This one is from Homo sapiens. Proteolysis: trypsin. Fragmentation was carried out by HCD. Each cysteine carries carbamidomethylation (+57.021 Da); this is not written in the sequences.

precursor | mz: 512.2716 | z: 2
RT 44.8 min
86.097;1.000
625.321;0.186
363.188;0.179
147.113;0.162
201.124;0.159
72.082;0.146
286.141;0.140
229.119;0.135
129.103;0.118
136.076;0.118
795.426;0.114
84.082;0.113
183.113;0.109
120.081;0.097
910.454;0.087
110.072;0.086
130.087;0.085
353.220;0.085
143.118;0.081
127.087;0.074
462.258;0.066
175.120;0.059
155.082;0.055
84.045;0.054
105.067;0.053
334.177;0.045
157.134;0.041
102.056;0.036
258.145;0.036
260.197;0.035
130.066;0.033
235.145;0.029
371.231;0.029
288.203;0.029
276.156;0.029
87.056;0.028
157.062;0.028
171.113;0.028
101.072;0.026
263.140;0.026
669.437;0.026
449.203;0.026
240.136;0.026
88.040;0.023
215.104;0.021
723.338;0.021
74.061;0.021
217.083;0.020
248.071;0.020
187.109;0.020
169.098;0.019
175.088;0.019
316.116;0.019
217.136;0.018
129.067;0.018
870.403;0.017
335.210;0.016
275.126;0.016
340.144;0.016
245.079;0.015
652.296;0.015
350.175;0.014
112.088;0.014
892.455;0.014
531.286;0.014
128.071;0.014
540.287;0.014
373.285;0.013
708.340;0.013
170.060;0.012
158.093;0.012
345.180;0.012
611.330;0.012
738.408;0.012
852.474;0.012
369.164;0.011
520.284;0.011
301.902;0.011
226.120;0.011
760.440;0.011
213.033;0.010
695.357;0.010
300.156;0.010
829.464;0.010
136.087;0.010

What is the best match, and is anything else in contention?
* LDGIYVSEK (very high)

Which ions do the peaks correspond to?
72.08: imm(V), 84.05: imm(E-H2O), 84.08: imm(K-NH3), 86.10: imm(L/I), 88.04: imm(D), 102.06: imm(E), 129.10: y1-H2O, 130.09: y1-NH3, 136.08: imm(Y), 143.12: int(GI-CO), 147.11: y1, 169.10: int(VS-H2O), 171.11: int(GI), 187.11: int(VS), 201.12: a2, 217.08: int(SE), 229.12: b2, 235.15: int(YV-CO), 258.15: a3, 263.14: int(YV), 276.16: y2, 286.14: b3, 334.18: int(GIY), 345.18: y3-H2O, 350.18: int(YVS), 363.19: y3, 449.20: int(DGIY), 462.26: y4, 625.32: y5, 738.41: y6, 795.43: y7, 910.45: y8

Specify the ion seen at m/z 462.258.
m/z: 462.258 | Ion: y4 | Description: the last 4 residues (VSEK), charge 1+

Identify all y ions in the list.
y1, y2, y3, y4, y5, y6, y7 and y8.

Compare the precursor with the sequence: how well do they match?
That is an error of +0.2 ppm, since the calculated m/z is 512.2715.

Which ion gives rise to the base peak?
The signal at m/z 86.097 corresponds to imm(L/I), namely the immonium ion of leucine or isoleucine.